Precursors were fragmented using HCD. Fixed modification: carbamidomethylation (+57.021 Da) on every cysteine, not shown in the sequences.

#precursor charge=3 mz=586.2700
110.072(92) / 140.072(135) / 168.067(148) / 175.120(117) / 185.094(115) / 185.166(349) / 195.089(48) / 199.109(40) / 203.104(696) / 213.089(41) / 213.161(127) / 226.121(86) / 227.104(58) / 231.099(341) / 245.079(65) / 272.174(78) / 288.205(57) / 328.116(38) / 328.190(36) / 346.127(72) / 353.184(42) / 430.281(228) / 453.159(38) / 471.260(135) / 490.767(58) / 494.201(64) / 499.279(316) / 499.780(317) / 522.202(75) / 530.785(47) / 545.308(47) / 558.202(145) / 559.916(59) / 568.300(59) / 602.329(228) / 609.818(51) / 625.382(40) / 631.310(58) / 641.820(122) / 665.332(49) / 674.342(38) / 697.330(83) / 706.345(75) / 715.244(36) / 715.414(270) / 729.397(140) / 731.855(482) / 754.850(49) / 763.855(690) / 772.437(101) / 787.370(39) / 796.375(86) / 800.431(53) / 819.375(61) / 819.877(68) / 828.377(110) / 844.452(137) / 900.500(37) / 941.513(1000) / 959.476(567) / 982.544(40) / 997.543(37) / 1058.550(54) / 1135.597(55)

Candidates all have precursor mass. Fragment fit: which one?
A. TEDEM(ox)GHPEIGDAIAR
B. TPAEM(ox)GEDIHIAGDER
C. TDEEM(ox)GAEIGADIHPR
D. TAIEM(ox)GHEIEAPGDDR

A: TEDEM(ox)GHPEIGDAIAR. Matches among the b and y ions: 16 for A, 3 for B, 8 for C and 2 for D.

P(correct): 0.99
What each peak is:
| m/z | ion |
|---|---|
| 110.072 | immonium H |
| 175.120 | y(1) |
| 195.089 | int GH |
| 199.109 | int PE-28 |
| 203.104 | a(2) |
| 213.089 | b(2)-18 |
| 227.104 | int PE |
| 231.099 | b(2) |
| 245.079 | int ED |
| 328.116 | b(3)-18 |
| 346.127 | b(3) |
| 430.281 | y(4) |
| 471.260 | y(9)(2+) |
| 530.785 | y(10)-18(2+) |
| 545.308 | y(5) |
| 568.300 | y(11)(2+) |
| 602.329 | y(6) |
| 609.818 | y(12)-64(2+) |
| 641.820 | y(12)(2+) |
| 674.342 | y(13)-64(2+) |
| 697.330 | y(13)-18(2+) |
| 706.345 | y(13)(2+) |
| 715.414 | y(7) |
| 731.855 | y(14)-64(2+) |
| 754.850 | y(14)-18(2+) |
| 763.855 | y(14)(2+) |
| 796.375 | y(15)-64(2+) |
| 819.375 | y(15)-18(2+) |
| 819.877 | y(15)-18(2+) isotope |
| 828.377 | y(15)(2+) |
| 844.452 | y(8) |
| 941.513 | y(9) |
| 1135.597 | y(11) |